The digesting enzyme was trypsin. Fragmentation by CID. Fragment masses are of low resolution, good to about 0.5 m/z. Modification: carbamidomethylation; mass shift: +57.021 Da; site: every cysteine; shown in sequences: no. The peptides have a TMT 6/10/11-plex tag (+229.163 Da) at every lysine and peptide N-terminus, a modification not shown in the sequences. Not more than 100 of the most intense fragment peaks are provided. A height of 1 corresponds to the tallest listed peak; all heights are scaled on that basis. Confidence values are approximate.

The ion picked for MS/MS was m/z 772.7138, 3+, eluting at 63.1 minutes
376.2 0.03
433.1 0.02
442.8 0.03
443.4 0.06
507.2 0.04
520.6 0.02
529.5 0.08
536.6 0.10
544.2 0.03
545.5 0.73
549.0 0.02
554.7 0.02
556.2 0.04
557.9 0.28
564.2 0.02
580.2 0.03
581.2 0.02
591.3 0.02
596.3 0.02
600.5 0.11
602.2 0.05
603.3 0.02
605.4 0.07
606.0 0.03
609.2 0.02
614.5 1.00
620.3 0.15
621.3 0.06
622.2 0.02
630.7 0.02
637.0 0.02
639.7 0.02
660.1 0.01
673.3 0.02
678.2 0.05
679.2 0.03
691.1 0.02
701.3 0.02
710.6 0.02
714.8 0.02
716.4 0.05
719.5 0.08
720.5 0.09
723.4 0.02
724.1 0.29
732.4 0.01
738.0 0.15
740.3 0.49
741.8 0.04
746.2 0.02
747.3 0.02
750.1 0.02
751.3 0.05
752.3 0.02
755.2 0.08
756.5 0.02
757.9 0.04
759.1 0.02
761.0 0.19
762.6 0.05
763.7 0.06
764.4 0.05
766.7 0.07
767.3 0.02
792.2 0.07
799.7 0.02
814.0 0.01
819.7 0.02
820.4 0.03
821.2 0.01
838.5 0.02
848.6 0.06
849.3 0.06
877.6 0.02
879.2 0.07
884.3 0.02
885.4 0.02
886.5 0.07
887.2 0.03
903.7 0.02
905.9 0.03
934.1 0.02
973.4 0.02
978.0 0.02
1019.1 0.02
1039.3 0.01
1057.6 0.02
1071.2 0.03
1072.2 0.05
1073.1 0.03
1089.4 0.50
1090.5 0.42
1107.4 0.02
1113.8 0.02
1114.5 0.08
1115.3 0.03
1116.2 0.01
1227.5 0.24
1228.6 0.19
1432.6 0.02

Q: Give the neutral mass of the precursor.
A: (m/z − 1.00728) × 3 = 2315.120 Da.

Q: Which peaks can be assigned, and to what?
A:
y5	507.2
y8	678.2
y9	792.2
y10	879.2
y12	1089.4
y12++	545.5
y16++	723.4
b4	620.3
b9++	529.5
b10	1114.5
b10++	557.9
b11	1227.5
b11++	614.5
b13++	719.5
y12-NH3++ or y12-H2O++	536.6
y8 M+1	679.2
y12 M+1	1090.5
b10 M+1	1115.3
b11 M+1	1228.6

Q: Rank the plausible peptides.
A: DSSTPGPGEGIPLSNGGGGSTSR
Estimated confidence: 0.99
Other candidates: -

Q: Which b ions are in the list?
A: b4, b9, b10, b11 and b13.